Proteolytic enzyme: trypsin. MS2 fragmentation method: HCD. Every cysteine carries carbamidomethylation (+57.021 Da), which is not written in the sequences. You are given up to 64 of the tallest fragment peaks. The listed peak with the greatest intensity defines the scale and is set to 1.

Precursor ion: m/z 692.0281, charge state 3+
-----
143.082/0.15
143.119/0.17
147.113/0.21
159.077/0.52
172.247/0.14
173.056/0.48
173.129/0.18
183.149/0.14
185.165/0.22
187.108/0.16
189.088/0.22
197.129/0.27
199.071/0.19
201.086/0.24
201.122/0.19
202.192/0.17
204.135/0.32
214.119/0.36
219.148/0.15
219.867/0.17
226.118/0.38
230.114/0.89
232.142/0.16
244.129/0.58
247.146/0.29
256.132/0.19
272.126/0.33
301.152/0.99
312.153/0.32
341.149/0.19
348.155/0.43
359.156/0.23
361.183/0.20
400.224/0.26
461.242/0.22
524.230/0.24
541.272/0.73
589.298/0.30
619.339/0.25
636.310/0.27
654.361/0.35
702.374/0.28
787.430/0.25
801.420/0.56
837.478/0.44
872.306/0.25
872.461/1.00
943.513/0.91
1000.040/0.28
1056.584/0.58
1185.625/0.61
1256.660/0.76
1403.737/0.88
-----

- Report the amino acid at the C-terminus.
  K (lysine).

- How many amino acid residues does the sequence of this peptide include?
  The peptide is 21 residues long.

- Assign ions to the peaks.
  int AA (143.082), y(1) (147.113), int SA (159.077), b(2) (173.056), y(2)-NH3 (187.108), int AE (201.086), y(2) (204.135), int AAA (214.119), int VF-CO (219.148), int SAA (230.114), a(3) (244.129), int VF (247.146), b(3) (272.126), int SAAA (301.152), b(4)-H2O (341.149), int FAE (348.155), b(4) (359.156), int FAEI (461.242), y(5) (541.272), y(6) (654.361), y(13)++ (702.374), y(15)++ (787.430), y(7) (801.420), y(8) (872.461), y(9) (943.513), y(10) (1056.584), y(11) (1185.625), y(12) (1256.660), y(13) (1403.737)

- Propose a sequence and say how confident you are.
  DGVSAAAVFAEIAAFLHAEGK
ID confidence: almost certain
Other candidates: nothing close

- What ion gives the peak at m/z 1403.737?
  At m/z 1403.737: y(13), corresponding to the last 13 residues (FAEIAAFLHAEGK), charge 1+.

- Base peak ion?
  You are looking at y(8) at m/z 872.461, which corresponds to the last 8 residues (AFLHAEGK), charge 1+.

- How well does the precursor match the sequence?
  With a calculated m/z of 692.0250, the error comes to +4.5 ppm.